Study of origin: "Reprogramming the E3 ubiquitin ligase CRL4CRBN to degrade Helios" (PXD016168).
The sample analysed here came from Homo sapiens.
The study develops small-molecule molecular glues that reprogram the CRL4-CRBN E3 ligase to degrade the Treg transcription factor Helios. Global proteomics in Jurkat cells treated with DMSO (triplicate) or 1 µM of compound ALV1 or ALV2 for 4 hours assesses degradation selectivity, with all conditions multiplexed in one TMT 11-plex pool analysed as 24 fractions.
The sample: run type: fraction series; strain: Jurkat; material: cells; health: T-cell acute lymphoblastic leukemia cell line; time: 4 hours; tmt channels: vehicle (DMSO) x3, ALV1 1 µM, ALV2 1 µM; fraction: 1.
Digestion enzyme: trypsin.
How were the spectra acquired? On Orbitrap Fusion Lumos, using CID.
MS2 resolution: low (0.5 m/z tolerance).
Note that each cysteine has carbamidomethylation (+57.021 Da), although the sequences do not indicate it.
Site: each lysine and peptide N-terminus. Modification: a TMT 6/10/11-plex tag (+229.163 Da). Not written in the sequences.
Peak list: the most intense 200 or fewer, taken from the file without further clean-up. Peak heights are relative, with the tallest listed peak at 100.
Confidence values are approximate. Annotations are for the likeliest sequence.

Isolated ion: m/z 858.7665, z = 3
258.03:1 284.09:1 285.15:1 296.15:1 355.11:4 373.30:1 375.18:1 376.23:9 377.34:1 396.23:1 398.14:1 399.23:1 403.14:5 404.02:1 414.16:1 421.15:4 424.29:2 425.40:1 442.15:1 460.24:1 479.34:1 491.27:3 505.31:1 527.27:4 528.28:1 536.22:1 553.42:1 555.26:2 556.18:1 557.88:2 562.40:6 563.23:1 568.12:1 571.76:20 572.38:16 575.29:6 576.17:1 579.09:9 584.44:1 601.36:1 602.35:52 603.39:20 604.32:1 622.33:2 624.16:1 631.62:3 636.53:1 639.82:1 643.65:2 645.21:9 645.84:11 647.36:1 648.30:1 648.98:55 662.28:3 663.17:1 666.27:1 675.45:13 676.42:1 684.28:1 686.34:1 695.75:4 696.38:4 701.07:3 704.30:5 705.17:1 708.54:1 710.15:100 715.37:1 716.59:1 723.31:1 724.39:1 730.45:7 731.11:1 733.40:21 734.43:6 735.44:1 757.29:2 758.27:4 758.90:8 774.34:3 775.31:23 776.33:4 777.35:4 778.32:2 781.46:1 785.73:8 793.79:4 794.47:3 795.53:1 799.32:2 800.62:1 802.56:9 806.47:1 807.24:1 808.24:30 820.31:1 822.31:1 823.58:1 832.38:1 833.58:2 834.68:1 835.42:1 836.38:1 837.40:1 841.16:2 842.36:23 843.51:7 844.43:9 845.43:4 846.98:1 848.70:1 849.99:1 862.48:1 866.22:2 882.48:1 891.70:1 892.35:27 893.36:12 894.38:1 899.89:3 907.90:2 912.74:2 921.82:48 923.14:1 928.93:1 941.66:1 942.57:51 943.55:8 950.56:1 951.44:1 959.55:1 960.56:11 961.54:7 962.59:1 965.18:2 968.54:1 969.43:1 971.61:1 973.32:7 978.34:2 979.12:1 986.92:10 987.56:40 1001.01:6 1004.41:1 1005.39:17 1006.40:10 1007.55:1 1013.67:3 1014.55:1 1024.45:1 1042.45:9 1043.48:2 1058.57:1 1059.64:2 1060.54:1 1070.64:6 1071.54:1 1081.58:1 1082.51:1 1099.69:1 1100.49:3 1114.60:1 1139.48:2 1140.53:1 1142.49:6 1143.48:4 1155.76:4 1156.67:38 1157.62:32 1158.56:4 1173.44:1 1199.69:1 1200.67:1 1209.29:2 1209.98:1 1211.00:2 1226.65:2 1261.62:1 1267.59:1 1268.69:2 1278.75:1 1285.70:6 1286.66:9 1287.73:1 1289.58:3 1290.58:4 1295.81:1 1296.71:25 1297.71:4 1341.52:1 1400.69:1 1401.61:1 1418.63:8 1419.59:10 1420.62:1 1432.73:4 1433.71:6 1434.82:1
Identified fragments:
- 376.23: y1
- 377.34: y1 isotope
- 571.76: b8²⁺
- 575.29: b3
- 576.17: b3 isotope
- 579.09: y8²⁺
- 602.35: y3
- 603.39: y3 isotope
- 645.21: b9²⁺
- 662.28: b4
- 663.17: b4 isotope
- 710.15: b10²⁺
- 733.40: y4
- 734.43: y4 isotope
- 758.27: b11²⁺
- 777.35: b5
- 778.32: b5 isotope
- 808.24: b12²⁺
- 842.36: y12²⁺
- 844.43: y5-NH3
- 845.43: y5-NH3 isotope
- 892.35: b6
- 893.36: b6 isotope
- 921.82: b14²⁺
- 960.56: y6
- 961.54: y6 isotope
- 986.92: b15²⁺
- 1005.39: b7
- 1006.40: b7 isotope
- 1142.49: b8
- 1143.48: b8 isotope
- 1156.67: y8
- 1157.62: y8 isotope
- 1285.70: y9
- 1289.58: b9
- 1418.63: b10
- 1432.73: y10
Peptide: TEDSDDIHFEPVVQMPEK
Probability: 0.99
Formula: C107[13C]8H178N24[15N]2O38S | Calculated monoisotopic mass: 2573.2725 Da | Share of listed intensity explained: 52% | Precursor neutral mass: 2573.278 Da